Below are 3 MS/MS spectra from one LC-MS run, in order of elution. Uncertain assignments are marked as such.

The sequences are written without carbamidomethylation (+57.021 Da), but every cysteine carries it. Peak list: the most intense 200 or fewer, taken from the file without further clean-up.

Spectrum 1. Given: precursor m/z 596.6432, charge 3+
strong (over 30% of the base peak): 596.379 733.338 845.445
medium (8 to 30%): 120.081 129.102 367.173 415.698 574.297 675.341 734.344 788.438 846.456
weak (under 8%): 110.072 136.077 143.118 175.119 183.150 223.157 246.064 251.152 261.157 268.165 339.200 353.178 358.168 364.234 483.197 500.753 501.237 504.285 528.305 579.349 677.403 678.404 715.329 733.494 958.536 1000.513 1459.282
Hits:
#1 HIHGSSNPLGITGNLDR 0.99
Ion assignments:
mz,ion
110.072,imm H
175.119,y1
223.157,a2
251.152,b2
268.165,internal PLG
358.168,b7-H2O++
367.173,b7++
415.698,b8++
500.753,b10++
528.305,y10++
574.297,y5
675.341,y6
715.329,b7-H2O
733.338,b7
734.344,b7 iso1
788.438,y7
845.445,y8
958.536,y9
1000.513,b10

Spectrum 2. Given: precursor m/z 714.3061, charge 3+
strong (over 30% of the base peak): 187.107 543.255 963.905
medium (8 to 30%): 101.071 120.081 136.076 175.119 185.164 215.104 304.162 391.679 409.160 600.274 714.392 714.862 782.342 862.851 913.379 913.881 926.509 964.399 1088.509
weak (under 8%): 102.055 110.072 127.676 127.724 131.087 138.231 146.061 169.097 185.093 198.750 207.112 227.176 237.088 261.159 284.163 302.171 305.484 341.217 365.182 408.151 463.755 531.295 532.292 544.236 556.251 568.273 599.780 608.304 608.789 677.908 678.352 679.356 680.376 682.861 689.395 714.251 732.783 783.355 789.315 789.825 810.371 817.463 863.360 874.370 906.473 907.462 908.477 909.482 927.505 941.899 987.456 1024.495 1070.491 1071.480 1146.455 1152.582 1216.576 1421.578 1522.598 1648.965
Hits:
#1 DVTTFLNWCAEPEHDER plus a sodium ion in place of a proton (+21.982 Da), site not determined 0.90
Ion assignments:
mz,ion
102.055,imm E
110.072,imm H
120.081,imm F
175.119,y1
187.107,a2
215.104,b2
284.163,internal VTT-H2O
302.171,internal VTT
304.162,y2
391.679,y6++
556.251,y4
732.783,y11++
782.342,y6
789.315,y12++
862.851,y13++
863.360,y13++ iso1
913.379,y14++
913.881,y14++ iso1
963.905,y15++
964.399,y15++ iso1

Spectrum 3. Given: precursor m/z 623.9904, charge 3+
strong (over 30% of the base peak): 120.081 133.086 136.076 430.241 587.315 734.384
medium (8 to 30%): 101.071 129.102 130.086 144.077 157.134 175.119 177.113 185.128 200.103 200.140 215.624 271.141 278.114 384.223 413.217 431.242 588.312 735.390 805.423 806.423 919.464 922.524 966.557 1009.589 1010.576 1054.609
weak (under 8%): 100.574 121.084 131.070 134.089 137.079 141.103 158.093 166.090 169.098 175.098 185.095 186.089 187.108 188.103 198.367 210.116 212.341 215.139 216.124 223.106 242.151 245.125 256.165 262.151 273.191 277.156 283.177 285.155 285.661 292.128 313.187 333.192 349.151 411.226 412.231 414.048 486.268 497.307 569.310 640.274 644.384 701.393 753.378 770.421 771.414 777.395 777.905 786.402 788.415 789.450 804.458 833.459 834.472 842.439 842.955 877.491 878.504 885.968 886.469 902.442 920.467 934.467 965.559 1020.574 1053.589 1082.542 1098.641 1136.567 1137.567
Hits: none found

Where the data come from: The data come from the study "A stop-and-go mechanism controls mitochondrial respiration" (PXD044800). The origin of the sample is Saccharomyces cerevisiae. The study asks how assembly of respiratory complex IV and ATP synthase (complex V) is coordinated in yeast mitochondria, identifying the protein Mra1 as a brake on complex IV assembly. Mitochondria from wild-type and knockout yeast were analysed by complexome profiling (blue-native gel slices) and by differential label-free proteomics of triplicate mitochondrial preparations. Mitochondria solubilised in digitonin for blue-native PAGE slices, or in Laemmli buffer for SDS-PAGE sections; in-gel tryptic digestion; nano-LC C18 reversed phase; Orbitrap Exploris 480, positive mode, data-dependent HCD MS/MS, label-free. Digestion enzyme: trypsin. The instrument was Orbitrap Exploris 480.